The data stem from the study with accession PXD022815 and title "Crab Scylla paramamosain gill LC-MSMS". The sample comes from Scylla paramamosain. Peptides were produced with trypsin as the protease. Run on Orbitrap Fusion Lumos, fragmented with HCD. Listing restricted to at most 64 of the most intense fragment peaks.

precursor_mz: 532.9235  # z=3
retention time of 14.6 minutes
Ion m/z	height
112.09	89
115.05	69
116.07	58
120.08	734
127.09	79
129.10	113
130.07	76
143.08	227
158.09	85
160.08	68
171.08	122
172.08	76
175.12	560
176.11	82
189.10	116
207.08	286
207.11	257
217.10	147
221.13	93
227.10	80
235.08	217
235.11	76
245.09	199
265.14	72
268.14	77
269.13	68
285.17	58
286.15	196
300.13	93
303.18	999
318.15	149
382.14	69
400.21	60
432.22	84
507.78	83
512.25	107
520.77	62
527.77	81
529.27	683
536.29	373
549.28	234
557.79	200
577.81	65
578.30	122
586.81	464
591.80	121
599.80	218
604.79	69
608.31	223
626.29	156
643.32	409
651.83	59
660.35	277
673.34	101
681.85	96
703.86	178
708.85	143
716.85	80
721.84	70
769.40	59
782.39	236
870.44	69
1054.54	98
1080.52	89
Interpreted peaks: 112.09 = Imm-R-NH3, 120.08 = Imm-F, 158.09 = y1-NH3, 175.12 = y1, 207.11 = int SF-CO, 217.10 = int SF-H2O, 227.10 = int PE, 235.11 = int SF, 265.14 = y4++, 285.17 = y2-H2O, 286.15 = y2-NH3, 303.18 = y2, 400.21 = y6++, 432.22 = y3, 507.78 = y8++, 512.25 = y4-NH3, 527.77 = y9-NH3++, 529.27 = y4, 536.29 = y9++, 577.81 = y10-H2O++, 578.30 = y10-NH3++, 586.81 = y10++, 626.29 = y5-NH3, 643.32 = y5, 651.83 = y11-NH3++, 660.35 = y11++, 703.86 = y12++, 782.39 = y6-NH3, 1054.54 = y9-NH3
Shortlist:
- [Carbamyl]-M[Oxidation]SFTGSKRNPEQR (confidence 90%)
PTMs: carbamylation on the N-terminus and oxidation on M1 | Precursor error: +0.8 ppm | Explained intensity: 62% | Bond coverage: 11 of 12 | Protein's organism: Scylla paramamosain | Neutral mass: 1595.749 Da